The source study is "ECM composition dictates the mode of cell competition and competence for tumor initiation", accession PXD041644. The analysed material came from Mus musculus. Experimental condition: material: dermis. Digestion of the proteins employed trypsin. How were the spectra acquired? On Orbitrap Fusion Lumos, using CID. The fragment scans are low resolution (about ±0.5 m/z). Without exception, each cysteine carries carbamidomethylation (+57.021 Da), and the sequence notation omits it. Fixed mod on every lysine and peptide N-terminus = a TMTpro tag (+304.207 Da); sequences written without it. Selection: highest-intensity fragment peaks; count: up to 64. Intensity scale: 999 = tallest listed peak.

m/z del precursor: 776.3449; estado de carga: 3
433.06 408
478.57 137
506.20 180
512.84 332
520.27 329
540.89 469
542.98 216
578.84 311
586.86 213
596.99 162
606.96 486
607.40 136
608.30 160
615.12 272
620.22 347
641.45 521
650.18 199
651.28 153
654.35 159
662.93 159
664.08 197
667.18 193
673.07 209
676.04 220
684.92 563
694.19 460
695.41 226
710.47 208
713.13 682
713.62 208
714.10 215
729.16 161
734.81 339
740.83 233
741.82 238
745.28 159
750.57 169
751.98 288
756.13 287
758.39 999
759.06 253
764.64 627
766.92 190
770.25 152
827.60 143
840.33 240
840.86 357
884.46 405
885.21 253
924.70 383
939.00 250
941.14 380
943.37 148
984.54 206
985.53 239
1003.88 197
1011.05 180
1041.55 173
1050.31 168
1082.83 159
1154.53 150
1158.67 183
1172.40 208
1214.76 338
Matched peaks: y5 433.06, b3 506.20, y6 520.27, y14++ 586.86, y7 606.96, y15++ 615.12, b5 620.22, b14-H2O++ 641.45, b14++ 650.18, b15-H2O++ 684.92, b15++ 694.19, y8 770.25, b7 840.33, y10 884.46, b21-H2O++ 939.00, y11 941.14, b9 984.54, b10 1041.55, y14 1172.40
Proposed peptides:
#1 GGSGGGYGSGGGSGSGGGYSSGGGSR 99%
Mods: only the fixed ones | Elemental formula: C85[13C]7H140N30[15N]2O39 | Theoretical neutral mass: 2326.0131 Da | Mass error: -0.1 ppm | Share of listed intensity explained: 34% | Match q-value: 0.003 | Organism: Mus musculus | Precursor neutral mass: 2326.013 Da